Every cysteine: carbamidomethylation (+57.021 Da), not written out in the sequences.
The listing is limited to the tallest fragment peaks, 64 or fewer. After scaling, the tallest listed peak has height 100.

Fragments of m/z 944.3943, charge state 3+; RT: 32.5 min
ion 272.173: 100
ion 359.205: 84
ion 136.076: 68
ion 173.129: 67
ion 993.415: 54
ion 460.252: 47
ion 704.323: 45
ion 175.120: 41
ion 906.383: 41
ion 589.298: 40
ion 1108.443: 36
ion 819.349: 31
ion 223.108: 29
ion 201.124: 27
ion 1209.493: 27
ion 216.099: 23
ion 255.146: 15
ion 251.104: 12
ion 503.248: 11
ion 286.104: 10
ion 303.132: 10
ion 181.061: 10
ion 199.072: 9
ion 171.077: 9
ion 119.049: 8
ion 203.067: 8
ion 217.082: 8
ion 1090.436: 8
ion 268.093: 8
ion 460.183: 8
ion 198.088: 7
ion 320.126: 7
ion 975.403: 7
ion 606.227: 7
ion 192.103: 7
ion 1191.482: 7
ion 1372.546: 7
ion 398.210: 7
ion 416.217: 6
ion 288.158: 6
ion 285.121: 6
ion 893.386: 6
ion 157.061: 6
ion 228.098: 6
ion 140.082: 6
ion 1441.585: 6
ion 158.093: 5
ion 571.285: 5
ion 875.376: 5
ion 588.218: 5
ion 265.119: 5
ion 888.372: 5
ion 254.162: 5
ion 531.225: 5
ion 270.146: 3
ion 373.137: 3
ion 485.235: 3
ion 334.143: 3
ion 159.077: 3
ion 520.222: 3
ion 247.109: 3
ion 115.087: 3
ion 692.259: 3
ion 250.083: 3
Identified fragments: y1 +R 175.12, y2 +P 272.17, y3 +S 359.21, y4 +T 460.25, y5 +E 589.30, y6 +D 704.32, y7 +D 819.35, y8 +S 906.38, y9 +S 993.42, y10 +D 1108.44, y11 +T 1209.49, y12 +Y 1372.55, y17^2 888.37, b2 +SI 201.12, b3 +S 288.16, b4 +Q 416.22, b5 +S 503.25, b9 893.39, y1-17 158.09, y2-18 254.16, y2-17 255.15, y5-18 571.29, y9-18 975.40, y10-18 1090.44, y11-18 1191.48, b3-18 270.15, b5-18 485.24, b9-18 875.38, a2 173.13, int. SA 159.08, int. SQ-18 198.09, int. TD-18 199.07, int. DS 203.07, int. SQ 216.10, int. TD 217.08, int. SY-28 223.11, int. YT-18 247.11, int. SY 251.10, int. YT 265.12, int. SQS-18 285.12, int. SQS 303.13, imm(Y) 136.08
Leading candidate: SISQSSTDSYSSAASYTDSSDDETSPR (confidence 0.99)
Modifications: none
Formula: C112H171N31O55
Calculated mass: 2830.1537 Da
Matched intensity: 88%
Bonds covered: 18 of 26
Organism: Homo sapiens
Observed mass: 2830.161 Da
Order not fixed by the main ion series: S1-I2, S6-S9, S11-S15

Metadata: The sample derives from Homo sapiens. Protease: trypsin. Fragment ions were generated by HCD.